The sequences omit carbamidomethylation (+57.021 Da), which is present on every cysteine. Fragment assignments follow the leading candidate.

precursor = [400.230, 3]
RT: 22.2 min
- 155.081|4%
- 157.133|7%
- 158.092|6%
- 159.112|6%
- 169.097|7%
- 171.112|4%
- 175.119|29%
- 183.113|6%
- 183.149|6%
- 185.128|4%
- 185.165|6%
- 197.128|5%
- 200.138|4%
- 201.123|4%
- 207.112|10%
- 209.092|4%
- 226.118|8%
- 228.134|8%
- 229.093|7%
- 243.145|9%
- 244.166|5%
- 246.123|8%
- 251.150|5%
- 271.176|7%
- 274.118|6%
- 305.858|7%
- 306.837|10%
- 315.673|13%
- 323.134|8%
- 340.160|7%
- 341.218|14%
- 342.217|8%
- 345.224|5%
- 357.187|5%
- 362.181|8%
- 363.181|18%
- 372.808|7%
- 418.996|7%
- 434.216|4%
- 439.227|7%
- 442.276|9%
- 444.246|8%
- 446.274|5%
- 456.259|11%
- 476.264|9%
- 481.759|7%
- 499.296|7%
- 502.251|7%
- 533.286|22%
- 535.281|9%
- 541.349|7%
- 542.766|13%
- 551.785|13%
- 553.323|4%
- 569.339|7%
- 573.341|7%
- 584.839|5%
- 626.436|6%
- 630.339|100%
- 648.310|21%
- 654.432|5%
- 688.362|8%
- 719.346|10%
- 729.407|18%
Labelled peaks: y1 +R = 175.119; y3 +GM = 363.181; y4 +L = 476.264; y5 +G = 533.286; y6 +P = 630.339; y6^2+ = 315.673; y7 +V = 729.407; b2 +IN = 228.134; b5 +NKV = 569.339; y1-NH3 = 158.092; a2 = 200.138; a5 = 541.349; internal NNK = 357.187; internal NNKV = 456.259
Leading candidate: INNKVPGLGMR (confidence 99%)
Modifications: none
Chemical formula: C51H91N17O14S
Bond coverage: 7 of 10
Measured neutral mass: 1197.668 Da
Residues whose order the peaks leave open: I1-N2, N3-K4, G9-M10

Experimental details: The sample originates from Nicotiana benthamiana. The sample: material: leaf; treatment: AZD-8055 (TOR inhibitor); dose: 10 µM. Enzymatic digestion was performed using trypsin. Peptides were fragmented with HCD and the spectra were recorded on Q Exactive.